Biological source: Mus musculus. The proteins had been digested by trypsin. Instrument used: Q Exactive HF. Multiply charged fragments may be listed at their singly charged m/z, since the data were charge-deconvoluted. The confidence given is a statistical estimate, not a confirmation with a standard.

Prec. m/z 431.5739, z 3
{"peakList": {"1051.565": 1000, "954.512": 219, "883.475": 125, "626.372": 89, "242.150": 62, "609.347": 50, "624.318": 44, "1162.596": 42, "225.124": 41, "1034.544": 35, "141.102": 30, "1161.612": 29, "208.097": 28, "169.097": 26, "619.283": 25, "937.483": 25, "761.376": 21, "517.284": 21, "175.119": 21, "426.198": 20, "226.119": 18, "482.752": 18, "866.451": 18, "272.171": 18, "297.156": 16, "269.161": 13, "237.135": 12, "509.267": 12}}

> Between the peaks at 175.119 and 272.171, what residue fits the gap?
A residue mass of 97.053, that of proline (P), matches the observed gap of 97.052.

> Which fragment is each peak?
y1 +R 175.119
y2 +P 272.171
y5 +PTR 626.372
y8 +GAE 883.475
y9 +A 954.512
y10 +P 1051.565
b2 +LQ 242.150
y5-NH3 609.347
y8-NH3 866.451
y9-NH3 937.483
y10-NH3 1034.544
y10-H2O 2+ 517.284
y11-H2O 1161.612
y11-NH3 1162.596
b2-NH3 225.124
internal-PA-CO 141.102
internal-PA 169.097
internal-QP 226.119
internal-QPA 297.156
internal-PAGAE 426.198

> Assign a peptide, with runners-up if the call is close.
{"LQPAGAEPTRPR": "99%"}

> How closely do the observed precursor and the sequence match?
Calculation gives m/z 431.5738, hence an error of +0.1 ppm.